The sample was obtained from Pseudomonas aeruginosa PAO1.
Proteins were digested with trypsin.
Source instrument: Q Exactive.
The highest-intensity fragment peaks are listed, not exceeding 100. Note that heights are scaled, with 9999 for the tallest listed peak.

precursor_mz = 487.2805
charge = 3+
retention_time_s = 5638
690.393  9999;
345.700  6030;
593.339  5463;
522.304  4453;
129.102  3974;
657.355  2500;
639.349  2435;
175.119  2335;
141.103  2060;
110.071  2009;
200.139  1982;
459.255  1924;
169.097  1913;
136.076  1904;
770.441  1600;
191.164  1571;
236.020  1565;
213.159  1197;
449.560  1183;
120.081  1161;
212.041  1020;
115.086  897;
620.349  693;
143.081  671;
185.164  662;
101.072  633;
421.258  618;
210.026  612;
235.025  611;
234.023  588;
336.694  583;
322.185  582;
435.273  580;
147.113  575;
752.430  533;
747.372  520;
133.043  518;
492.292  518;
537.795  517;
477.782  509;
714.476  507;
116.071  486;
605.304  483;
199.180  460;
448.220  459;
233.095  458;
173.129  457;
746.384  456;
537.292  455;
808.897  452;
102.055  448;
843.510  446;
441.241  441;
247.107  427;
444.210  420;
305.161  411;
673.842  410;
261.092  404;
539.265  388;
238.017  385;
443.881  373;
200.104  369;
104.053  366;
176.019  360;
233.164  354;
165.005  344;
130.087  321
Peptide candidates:
1. STAKAPTLPASIFR, probability 99%
Molecular formula: C66H110N18O19; Error: +0.1 ppm; Explained intensity: 59%; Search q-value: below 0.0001; Protein: Phosphomannomutase/phosphoglucomutase (algC, P26276); Protein positions: 2-15
Fragment annotation: {"120.081": "imm. F", "141.103": "int AP-CO", "169.097": "int AP", "175.119": "y1", "200.139": "int AK", "305.161": "y2-NH3", "322.185": "y2", "336.694": "y6-H2O 2+", "345.700": "y6 2+", "435.273": "y3", "441.241": "b5-H2O", "459.255": "b5", "492.292": "y9-H2O 2+", "522.304": "y4", "593.339": "y5", "639.349": "b7-H2O", "657.355": "b7", "690.393": "y6", "752.430": "b8-H2O", "770.441": "b8"}